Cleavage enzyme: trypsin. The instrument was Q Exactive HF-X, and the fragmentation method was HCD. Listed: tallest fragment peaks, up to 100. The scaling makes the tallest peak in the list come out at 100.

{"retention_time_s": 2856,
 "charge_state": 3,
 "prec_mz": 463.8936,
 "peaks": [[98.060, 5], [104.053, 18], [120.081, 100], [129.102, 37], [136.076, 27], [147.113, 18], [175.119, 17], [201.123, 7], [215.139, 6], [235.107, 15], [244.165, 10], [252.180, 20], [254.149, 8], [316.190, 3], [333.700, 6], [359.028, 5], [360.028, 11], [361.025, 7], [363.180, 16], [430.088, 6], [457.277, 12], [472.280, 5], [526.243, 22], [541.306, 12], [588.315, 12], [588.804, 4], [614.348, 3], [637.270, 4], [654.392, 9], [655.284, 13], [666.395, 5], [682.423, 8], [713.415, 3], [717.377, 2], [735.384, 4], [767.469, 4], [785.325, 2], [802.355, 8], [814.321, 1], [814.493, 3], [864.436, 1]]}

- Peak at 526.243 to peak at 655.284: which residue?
  Taking the difference yields 129.041, in agreement with glutamate (E), residue mass 129.043.

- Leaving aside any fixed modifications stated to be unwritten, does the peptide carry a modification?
  The answer is no.

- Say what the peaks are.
  m/z 175.12: y1 +R
m/z 363.18: y3 +GM
m/z 526.24: y4 +Y
m/z 655.28: y5 +E
m/z 802.36: y6 +F
m/z 457.28: b5
m/z 588.32: b6 +M
m/z 735.38: b7 +F
m/z 864.44: b8 +E
m/z 637.27: y5-H2O
m/z 785.33: y6-NH3
m/z 120.08: b3-H2O²⁺
m/z 717.38: b7-H2O
m/z 201.12: internal-TV
m/z 104.05: M immonium
m/z 136.08: Y immonium

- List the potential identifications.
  {"KAGTVMFEYGMR": "99%"}